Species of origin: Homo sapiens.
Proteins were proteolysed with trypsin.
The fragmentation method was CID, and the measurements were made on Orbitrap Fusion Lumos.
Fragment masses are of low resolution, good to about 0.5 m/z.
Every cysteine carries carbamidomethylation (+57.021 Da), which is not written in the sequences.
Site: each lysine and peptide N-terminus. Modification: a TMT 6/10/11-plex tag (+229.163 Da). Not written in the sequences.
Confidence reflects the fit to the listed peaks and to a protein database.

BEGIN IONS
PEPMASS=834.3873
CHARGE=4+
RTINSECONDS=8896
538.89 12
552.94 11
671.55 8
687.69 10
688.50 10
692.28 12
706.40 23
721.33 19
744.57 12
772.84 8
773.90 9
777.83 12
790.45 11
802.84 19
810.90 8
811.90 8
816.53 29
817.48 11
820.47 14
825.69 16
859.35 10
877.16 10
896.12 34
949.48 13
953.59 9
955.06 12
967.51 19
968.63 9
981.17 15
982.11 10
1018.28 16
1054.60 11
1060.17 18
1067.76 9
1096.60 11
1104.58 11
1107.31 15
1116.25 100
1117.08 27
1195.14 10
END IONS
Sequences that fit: none found